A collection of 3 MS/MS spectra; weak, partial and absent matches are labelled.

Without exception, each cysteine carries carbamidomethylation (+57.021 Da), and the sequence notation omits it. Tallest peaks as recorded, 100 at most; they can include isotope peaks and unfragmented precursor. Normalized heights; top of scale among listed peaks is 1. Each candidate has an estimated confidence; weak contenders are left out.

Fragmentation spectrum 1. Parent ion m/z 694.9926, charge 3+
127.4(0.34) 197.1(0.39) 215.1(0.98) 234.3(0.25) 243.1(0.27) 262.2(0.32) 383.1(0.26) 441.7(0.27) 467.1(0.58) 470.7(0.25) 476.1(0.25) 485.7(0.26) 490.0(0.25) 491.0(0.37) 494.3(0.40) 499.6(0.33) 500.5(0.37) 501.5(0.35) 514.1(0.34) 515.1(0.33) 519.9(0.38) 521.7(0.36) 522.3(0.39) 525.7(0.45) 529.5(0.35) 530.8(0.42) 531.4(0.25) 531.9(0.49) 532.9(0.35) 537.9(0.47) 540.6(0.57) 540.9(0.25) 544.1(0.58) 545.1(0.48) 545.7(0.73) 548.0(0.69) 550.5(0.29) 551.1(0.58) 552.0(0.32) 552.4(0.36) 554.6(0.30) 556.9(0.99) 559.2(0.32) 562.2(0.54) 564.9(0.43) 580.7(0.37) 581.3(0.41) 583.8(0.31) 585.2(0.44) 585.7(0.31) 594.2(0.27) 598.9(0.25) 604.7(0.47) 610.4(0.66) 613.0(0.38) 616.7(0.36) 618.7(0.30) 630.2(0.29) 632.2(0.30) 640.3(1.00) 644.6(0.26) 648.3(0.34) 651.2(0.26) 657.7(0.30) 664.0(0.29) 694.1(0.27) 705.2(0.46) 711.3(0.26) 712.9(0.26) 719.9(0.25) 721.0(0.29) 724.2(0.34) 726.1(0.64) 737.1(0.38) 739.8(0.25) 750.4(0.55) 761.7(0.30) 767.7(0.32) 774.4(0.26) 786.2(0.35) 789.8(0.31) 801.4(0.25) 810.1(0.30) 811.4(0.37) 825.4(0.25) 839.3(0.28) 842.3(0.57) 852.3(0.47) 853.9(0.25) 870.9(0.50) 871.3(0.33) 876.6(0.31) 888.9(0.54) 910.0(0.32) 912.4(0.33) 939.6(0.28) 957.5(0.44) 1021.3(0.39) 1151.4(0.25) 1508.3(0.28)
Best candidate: ELTGPSGQYEGDKQAM(ox)IN(deam)K [very low]
Peak assignments: a2 (215.1) | b2 (243.1) | y2 (262.2) | b4-H2O (383.1) | b9++ (467.1) | y13+++ (500.5) | y4 (522.3) | y14+++ (529.5) | b10++ (531.9) | b6 (585.2) | y11++ (657.7) | y15++ (842.3) | y16++ (870.9)

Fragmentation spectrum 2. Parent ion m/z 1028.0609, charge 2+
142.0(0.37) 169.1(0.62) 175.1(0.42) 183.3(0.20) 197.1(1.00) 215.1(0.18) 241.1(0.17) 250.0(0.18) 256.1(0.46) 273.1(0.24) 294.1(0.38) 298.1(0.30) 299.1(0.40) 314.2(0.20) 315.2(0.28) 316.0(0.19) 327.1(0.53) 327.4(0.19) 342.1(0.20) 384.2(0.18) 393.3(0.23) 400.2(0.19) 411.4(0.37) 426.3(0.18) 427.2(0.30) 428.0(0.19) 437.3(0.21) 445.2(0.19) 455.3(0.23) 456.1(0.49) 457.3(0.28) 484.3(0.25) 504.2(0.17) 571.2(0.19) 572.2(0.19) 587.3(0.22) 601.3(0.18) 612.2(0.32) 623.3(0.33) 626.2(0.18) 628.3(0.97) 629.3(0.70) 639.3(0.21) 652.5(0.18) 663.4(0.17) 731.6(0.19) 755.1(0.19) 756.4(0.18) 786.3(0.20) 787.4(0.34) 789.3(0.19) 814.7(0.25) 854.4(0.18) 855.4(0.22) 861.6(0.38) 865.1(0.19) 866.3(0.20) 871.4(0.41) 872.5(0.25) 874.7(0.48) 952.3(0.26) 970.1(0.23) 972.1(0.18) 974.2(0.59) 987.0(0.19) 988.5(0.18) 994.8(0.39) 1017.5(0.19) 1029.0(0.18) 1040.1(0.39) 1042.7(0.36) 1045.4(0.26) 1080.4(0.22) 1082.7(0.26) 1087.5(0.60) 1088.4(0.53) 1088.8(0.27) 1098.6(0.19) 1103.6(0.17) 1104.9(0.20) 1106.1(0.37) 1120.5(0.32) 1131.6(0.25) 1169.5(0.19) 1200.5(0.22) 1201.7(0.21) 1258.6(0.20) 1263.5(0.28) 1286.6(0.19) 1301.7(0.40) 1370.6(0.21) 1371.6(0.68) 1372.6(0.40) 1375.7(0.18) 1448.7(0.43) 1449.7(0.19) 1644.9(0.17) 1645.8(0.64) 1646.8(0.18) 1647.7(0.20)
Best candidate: LTPVPVFTITDQN(deam)GSPLVR [high]
Mass error: +1.2 ppm
Share of listed intensity explained: 23%
Species: Trichodesmium erythraeum
Order taken from the database: L1-T2, P3-V4, P5-V6, T10-D11, Q12-N13, G14-S15, P16-V18
Peak assignments: y1 (175.1) | b2-H2O (197.1) | b2 (215.1) | b3-H2O (294.1) | b4-H2O (393.3) | b4 (411.4) | y4 (484.3) | y6 (628.3) | y8-NH3 (854.4) | b8 (855.4) | y8 (871.4) | y8 13C (872.5) | y10 (1087.5) | y11 (1200.5) | y12 (1301.7) | y13 (1448.7) | y13 13C (1449.7) | y15 (1644.9)

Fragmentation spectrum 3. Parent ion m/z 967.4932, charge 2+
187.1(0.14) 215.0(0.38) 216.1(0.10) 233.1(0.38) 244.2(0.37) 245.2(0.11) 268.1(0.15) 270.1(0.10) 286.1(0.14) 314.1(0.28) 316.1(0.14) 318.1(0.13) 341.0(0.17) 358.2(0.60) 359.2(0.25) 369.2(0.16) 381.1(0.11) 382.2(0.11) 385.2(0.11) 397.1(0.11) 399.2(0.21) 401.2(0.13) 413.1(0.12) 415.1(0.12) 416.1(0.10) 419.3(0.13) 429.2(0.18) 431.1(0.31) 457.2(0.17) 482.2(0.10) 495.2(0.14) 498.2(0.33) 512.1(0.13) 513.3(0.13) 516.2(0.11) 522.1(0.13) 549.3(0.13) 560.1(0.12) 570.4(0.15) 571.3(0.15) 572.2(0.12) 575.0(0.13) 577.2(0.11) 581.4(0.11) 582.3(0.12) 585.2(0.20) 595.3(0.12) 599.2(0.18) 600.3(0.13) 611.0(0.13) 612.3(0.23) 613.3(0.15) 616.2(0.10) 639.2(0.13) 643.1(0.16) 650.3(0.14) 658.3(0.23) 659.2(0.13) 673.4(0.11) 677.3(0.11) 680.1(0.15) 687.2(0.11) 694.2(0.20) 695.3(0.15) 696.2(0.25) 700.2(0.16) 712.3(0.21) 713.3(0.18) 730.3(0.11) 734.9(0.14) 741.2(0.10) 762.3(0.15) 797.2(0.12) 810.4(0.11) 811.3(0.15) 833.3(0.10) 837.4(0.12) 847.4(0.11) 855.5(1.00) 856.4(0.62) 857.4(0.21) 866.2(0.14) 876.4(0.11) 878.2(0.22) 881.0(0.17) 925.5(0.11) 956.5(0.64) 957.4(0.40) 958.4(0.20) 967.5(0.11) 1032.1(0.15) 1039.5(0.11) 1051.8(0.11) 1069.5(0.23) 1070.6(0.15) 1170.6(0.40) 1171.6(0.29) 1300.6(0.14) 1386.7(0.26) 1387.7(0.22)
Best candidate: MTVSESETLTPTSLVNPK [very high]
Mass error: +0.2 ppm
Share of listed intensity explained: 38%
Species: Trichodesmium erythraeum
Order taken from the database: M1-T2, V3-S4, S6-E7, P11-S13, P17-K18
Peak assignments: b2-H2O (215.0) | b2 (233.1) | y2 (244.2) | b3-H2O (314.1) | y3 (358.2) | b4-H2O (401.2) | b4 (419.3) | y4 (457.2) | y5 (570.4) | a8 (837.4) | b8-H2O (847.4) | y8 (855.5) | y8 13C (856.4) | y9 (956.5) | y9 13C (957.4) | y10 (1069.5) | y10 13C (1070.6) | y11 (1170.6) | y11 13C (1171.6) | y13 (1386.7) | y13 13C (1387.7)

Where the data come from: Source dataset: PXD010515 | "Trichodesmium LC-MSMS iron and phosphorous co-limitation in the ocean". Organism of origin: Trichodesmium erythraeum IMS101. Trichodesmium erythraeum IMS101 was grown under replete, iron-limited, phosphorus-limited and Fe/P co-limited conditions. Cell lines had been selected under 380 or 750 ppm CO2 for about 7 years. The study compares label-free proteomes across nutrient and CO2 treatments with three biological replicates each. Peptides were generated by digestion with trypsin. Instrument used: Orbitrap Fusion. Fragment tolerance: 0.5 m/z.